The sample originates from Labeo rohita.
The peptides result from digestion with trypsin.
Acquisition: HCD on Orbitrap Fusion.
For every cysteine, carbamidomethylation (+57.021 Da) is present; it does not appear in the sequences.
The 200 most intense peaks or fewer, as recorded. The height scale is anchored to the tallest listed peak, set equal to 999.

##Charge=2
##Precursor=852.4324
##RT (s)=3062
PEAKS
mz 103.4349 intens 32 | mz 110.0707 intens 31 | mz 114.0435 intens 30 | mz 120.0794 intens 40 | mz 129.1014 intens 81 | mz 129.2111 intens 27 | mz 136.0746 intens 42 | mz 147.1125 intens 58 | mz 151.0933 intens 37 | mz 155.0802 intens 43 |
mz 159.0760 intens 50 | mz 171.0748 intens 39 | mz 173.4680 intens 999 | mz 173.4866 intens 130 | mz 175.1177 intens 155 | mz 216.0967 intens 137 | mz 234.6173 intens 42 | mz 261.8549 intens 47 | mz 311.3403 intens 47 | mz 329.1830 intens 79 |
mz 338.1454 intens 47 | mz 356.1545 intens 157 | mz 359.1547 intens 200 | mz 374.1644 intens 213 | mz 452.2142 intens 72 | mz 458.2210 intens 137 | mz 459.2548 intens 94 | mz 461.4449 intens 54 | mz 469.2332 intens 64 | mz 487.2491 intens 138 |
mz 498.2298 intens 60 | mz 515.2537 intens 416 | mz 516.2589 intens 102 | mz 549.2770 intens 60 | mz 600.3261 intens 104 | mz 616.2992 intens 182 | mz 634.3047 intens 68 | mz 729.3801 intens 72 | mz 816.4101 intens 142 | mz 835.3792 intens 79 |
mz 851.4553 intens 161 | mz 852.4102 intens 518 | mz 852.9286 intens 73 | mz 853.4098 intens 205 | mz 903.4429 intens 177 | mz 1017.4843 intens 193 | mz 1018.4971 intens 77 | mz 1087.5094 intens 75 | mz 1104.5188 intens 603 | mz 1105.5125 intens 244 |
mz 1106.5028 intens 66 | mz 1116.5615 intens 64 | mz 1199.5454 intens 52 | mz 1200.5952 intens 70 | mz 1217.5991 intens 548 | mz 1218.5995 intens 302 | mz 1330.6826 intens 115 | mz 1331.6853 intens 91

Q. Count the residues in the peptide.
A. Peptide length = 16 residues.

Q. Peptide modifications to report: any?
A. No.

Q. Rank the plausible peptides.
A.
1. TGSQILSNSSLTPQDR	0.99

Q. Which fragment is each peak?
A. {"159.0760": "b2", "175.1177": "y1", "216.0967": "SQ internal", "356.1545": "b4-H2O", "374.1644": "b4", "459.2548": "a5", "469.2332": "b5-H2O", "487.2491": "b5", "498.2298": "y4-NH3", "515.2537": "y4", "516.2589": "y4 isotope", "600.3261": "b6", "616.2992": "y5", "729.3801": "y6", "816.4101": "y7", "903.4429": "y8", "1017.4843": "y9", "1104.5188": "y10", "1105.5125": "y10 isotope", "1217.5991": "y11", "1218.5995": "y11 isotope", "1330.6826": "y12", "1331.6853": "y12 isotope"}